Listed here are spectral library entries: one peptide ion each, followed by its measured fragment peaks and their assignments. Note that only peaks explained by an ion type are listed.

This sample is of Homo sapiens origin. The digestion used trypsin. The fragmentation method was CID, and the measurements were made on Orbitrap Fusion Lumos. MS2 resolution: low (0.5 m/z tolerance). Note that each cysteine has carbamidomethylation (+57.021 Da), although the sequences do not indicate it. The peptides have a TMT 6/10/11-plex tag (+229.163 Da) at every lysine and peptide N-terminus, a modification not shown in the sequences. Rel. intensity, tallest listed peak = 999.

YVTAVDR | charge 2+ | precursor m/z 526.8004
175.10 -- 272 y1
273.16 -- 39 y2-NH3
365.15 -- 45 a1
460.17 -- 38 y4
492.29 -- 77 b2
517.78 -- 455 parent-H2O++
561.42 -- 45 y5
593.45 -- 111 b3
646.51 -- 60 b4-H2O
660.34 -- 126 y6
664.51 -- 164 b4
763.54 -- 194 b5
878.49 -- 999 b6
879.59 -- 44 b6 iso1
Match confidence: very strong, 98%

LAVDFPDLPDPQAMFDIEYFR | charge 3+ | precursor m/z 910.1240
322.21 -- 56 y2
485.24 -- 122 y3
486.17 -- 39 y3 iso1
550.90 -- 90 b8++
614.28 -- 166 y4
628.35 -- 61 b4
709.16 -- 222 y11++
775.50 -- 260 b5
776.48 -- 163 b5 iso1
796.06 -- 67 b13-H2O++
805.22 -- 231 b13++
815.19 -- 999 y13++
842.45 -- 159 y6
843.47 -- 83 y6 iso1
870.50 -- 113 b14++
871.61 -- 260 y14++
872.57 -- 60 b6
977.71 -- 118 y16++
987.56 -- 163 b7
989.50 -- 152 y7
1058.32 -- 134 b17++
1100.58 -- 397 b8
1122.85 -- 71 b18++
1191.53 -- 56 y9
1192.67 -- 44 y9 iso1
1312.66 -- 95 b10
1628.64 -- 36 y13
Match confidence: very strong, 99%

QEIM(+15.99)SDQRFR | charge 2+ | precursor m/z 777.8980
487.25 -- 124 b2
606.24 -- 348 y4
747.22 -- 418 b4
768.72 -- 418 parent-H2O++
921.51 -- 118 a6
949.58 -- 999 b6
1077.62 -- 253 b7
1380.61 -- 141 b9
Match confidence: very strong, 99%

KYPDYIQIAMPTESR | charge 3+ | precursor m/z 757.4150
262.14 -- 68 y2
481.86 -- 803 b4++
563.47 -- 323 b5++
589.29 -- 247 y5
620.09 -- 288 b6++
684.13 -- 999 b7++
720.26 -- 117 y6
731.58 -- 67 b8-H2O++
740.60 -- 482 b8++
776.27 -- 374 b9++
791.41 -- 347 y7
841.31 -- 198 b10++
889.74 -- 518 b11++
904.46 -- 143 y8
1005.00 -- 82 b13++
1032.60 -- 73 y9
1308.69 -- 207 y11
1309.64 -- 134 y11 iso1
Match confidence: very strong, 99%

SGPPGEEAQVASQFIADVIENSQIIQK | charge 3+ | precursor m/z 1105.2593
376.19 -- 124 y1
504.33 -- 259 y2
617.36 -- 455 y3
730.52 -- 170 y4
754.37 -- 132 b6
808.16 -- 655 b14++
864.72 -- 334 b15++
865.40 -- 131 b7-H2O
900.15 -- 236 b16++
945.54 -- 262 y6
957.59 -- 197 b17++
1007.26 -- 582 b18++
1031.67 -- 125 y16++
1059.63 -- 433 y7
1063.81 -- 352 b19++
1082.51 -- 228 b9
1181.49 -- 311 b10
1182.46 -- 187 b10 iso1
1188.58 -- 421 y8
1189.68 -- 186 y8 iso1
1219.51 -- 152 b22-H2O++
1228.58 -- 152 b22++
1252.57 -- 367 b11
1253.67 -- 270 b11 iso1
1301.76 -- 136 y9
1339.55 -- 258 b12
1340.49 -- 216 b12 iso1
1349.40 -- 999 b24++
1406.21 -- 671 b25++
1467.66 -- 163 b13
Match confidence: very strong, 99%